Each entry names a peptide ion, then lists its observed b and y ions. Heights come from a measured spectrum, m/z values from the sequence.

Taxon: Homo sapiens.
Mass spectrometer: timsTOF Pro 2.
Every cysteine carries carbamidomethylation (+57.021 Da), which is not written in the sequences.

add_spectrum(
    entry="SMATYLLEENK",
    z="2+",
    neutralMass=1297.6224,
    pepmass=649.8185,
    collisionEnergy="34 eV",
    ms2={1080.557: (0.137, "y(9)"), 1009.520: (0.343, "y(8)"), 908.472: (0.384, "y(7)"), 780.396: (0.466, "b(7)"), 745.409: (0.822, "y(6)"), 667.312: (0.534, "b(6)"), 632.325: (0.877, "y(5)"), 554.228: (0.178, "b(5)"), 519.241: (0.356, "y(4)"), 391.165: (0.699, "b(4)"), 390.198: (1.000, "y(3)"), 290.117: (0.699, "b(3)"), 261.156: (0.452, "y(2)"), 219.080: (0.521, "b(2)")}
)

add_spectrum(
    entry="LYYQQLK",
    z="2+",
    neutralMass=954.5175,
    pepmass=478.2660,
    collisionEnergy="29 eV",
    ms2={842.441: (0.463, "y(6)"), 809.419: (0.411, "b(6)"), 696.335: (0.411, "b(5)"), 679.377: (1.000, "y(5)"), 516.314: (0.558, "y(4)"), 388.255: (0.442, "y(3)"), 277.155: (0.558, "b(2)"), 260.197: (0.547, "y(2)")}
)

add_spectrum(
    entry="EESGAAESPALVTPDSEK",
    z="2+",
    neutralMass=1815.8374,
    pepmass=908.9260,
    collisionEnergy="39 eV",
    ms2={1143.589: (0.541, "y(11)"), 1141.537: (0.129, "b(12)"), 1056.557: (0.553, "y(10)"), 929.385: (0.247, "b(10)"), 888.467: (0.129, "y(8)"), 761.295: (0.129, "b(8)"), 676.315: (0.365, "y(6)"), 674.263: (0.553, "b(7)"), 575.267: (0.259, "y(5)"), 545.220: (0.506, "b(6)"), 478.214: (0.459, "y(4)"), 474.183: (0.329, "b(5)"), 403.146: (0.118, "b(4)"), 346.124: (0.635, "b(3)"), 259.092: (1.000, "b(2)")}
)

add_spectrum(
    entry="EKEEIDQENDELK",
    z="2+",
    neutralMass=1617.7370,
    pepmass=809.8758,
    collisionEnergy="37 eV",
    ms2={1232.564: (0.660, "y(10)"), 1103.521: (0.234, "y(9)"), 990.437: (0.596, "y(8)"), 875.411: (1.000, "y(7)"), 744.341: (0.873, "b(6)"), 618.309: (0.489, "y(5)"), 516.230: (0.532, "b(4)"), 389.239: (0.553, "y(3)")}
)

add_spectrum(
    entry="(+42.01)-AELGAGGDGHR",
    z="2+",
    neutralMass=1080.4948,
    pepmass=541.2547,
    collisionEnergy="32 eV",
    ms2={968.454: (0.033, "y(10)"), 839.412: (0.160, "y(9)"), 726.328: (1.000, "y(8)"), 669.306: (0.183, "y(7)"), 598.283: (0.033, "b(7)"), 598.269: (0.540, "y(6)"), 541.262: (0.033, "b(6)"), 541.248: (0.157, "y(5)"), 484.226: (0.033, "y(4)"), 413.203: (0.140, "b(4)"), 369.199: (0.090, "y(3)"), 356.182: (0.243, "b(3)"), 312.178: (0.163, "y(2)"), 243.098: (0.263, "b(2)")}
)

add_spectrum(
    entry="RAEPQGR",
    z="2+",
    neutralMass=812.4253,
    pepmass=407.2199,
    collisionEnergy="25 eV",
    ms2={657.331: (0.724, "y(6)"), 639.321: (0.172, "b(6)"), 586.294: (0.759, "y(5)"), 582.299: (0.379, "b(5)"), 457.252: (1.000, "y(4)"), 454.241: (0.396, "b(4)"), 357.188: (0.776, "b(3)"), 232.140: (0.483, "y(2)")}
)

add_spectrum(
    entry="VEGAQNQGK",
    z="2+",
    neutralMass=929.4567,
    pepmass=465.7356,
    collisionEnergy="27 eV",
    ms2={831.396: (0.316, "y(8)"), 702.353: (1.000, "y(7)"), 645.331: (0.316, "y(6)"), 599.278: (0.215, "b(6)"), 574.294: (0.076, "y(5)"), 485.235: (0.158, "b(5)"), 446.236: (0.272, "y(4)"), 286.140: (0.234, "b(3)"), 229.118: (0.380, "b(2)"), 204.134: (0.367, "y(2)")}
)

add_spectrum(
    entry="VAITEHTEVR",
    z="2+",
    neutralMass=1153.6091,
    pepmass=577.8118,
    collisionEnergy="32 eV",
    ms2={1055.548: (0.455, "y(9)"), 984.511: (0.114, "y(8)"), 980.505: (0.125, "b(9)"), 881.436: (0.295, "b(8)"), 871.427: (0.420, "y(7)"), 770.379: (1.000, "y(6)"), 651.346: (0.545, "b(6)"), 641.337: (0.705, "y(5)"), 514.287: (0.409, "b(5)"), 504.278: (0.648, "y(4)"), 403.230: (0.364, "y(3)"), 385.245: (0.250, "b(4)"), 284.197: (0.307, "b(3)"), 274.187: (0.432, "y(2)")}
)

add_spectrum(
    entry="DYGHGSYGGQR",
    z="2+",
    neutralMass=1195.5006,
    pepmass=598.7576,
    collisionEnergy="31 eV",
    ms2={1022.396: (0.339, "b(10)"), 918.418: (0.358, "y(9)"), 861.396: (0.158, "y(8)"), 837.316: (0.067, "b(8)"), 780.295: (0.194, "b(7)"), 724.337: (1.000, "y(7)"), 667.316: (0.327, "y(6)"), 617.231: (0.067, "b(6)"), 580.284: (0.224, "y(5)"), 530.199: (0.503, "b(5)"), 473.178: (0.600, "b(4)"), 417.220: (0.558, "y(4)"), 360.199: (0.067, "y(3)"), 336.119: (0.236, "b(3)")}
)